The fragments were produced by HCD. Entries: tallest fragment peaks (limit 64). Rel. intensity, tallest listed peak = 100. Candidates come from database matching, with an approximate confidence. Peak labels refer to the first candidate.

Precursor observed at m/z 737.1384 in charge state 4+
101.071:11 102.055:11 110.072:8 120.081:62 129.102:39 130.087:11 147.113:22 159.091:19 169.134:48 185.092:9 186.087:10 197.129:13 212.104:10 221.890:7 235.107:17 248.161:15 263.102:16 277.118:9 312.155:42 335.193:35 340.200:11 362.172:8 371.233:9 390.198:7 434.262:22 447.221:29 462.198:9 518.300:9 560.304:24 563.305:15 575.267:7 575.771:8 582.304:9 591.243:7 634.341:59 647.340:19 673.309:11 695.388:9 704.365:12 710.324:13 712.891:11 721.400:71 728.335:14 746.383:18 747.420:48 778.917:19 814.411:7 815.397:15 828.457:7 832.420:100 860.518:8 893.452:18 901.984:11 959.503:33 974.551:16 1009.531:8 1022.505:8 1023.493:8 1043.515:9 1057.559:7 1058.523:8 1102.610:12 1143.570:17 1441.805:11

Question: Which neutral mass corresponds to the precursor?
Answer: It comes to 2944.524 Da, via (m/z − 1.00728) × 4.

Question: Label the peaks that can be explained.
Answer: 147.113 -> y1; 248.161 -> y2; 335.193 -> y3; 434.262 -> y4; 563.305 -> y5; 634.341 -> y6; 747.420 -> y7; 860.518 -> y8; 974.551 -> y9; 1102.610 -> y10; 1441.805 -> y13; 721.400 -> y13++; 778.917 -> y14++; 828.457 -> y15++; 901.984 -> y16++; 959.503 -> y17++; 1057.559 -> y19++; 371.233 -> b3; 518.300 -> b4; 647.340 -> b5; 704.365 -> b6; 832.420 -> b7; 1143.570 -> b10; 1043.515 -> b18++; 129.102 -> y1-H2O; 130.087 -> y1-NH3; 712.891 -> y13-NH3++; 814.411 -> b7-H2O; 815.397 -> b7-NH3; 169.134 -> internal-PV-CO; 186.087 -> internal-GQ; 197.129 -> internal-PV; 212.104 -> internal-PN; 235.107 -> internal-DF-CO; 263.102 -> internal-DF; 277.118 -> internal-EF; 312.155 -> internal-PVD; 340.200 -> internal-PNK; 362.172 -> internal-VDF; 462.198 -> internal-FEGQ; 582.304 -> internal-PNKQN; 695.388 -> internal-PNKQNL; 101.071 -> Imm-Q; 102.055 -> Imm-E; 120.081 -> Imm-F

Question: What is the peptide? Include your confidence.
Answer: KIEFEGQPVDFVDPNKQNLIAEVSTK (99%)

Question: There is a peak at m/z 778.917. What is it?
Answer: Ion y14++ is the peak at m/z 778.917: the last 14 residues (DPNKQNLIAEVSTK), charge 2+.

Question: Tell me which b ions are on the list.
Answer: b3, b4, b5, b6, b7, b10 and b18.

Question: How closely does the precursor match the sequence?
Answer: Expected m/z 737.1368; deviation +2.1 ppm.

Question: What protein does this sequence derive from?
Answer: Carbamoyl-phosphate synthase [ammonia], mitochondrial (CPS1, P31327), residues 182 to 207.